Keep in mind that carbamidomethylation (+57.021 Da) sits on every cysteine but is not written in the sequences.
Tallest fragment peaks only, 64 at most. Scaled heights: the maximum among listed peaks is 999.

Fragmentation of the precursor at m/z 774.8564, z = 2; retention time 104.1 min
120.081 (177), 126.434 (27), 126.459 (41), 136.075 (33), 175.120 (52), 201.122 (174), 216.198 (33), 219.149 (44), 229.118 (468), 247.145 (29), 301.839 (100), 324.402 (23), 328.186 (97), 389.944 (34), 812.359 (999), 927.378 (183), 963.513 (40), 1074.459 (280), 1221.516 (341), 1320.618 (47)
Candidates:
1) VEVFFDPMMMFR [secure, 99%]
Modified residues: none | Theoretical neutral mass: 1547.6975 Da | Mass error: +0.5 ppm | Intensity explained: 90% | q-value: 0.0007 | Neutral mass: 1547.698 Da | Stretches of unproven order: V1-E2, P7-F11
Peak assignments: immonium F = 120.081 | y1 = 175.120 | a2 = 201.122 | int. VF-28 = 219.149 | b2 = 229.118 | int. VF = 247.145 | b3 = 328.186 | y6 = 812.359 | y7 = 927.378 | y8 = 1074.459 | y9 = 1221.516 | y10 = 1320.618

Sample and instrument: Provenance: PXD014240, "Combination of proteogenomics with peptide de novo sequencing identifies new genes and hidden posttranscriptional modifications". The specimen is from Sordaria macrospora. Recorded for this sample: strain: R19027 (wild type); genotype: wild type; genome: PRJNA391581; material: mycelium; time: 7 days; medium: BMM liquid medium; method: trypsin digestion, pH 8. The protein sample was treated with trypsin for digestion.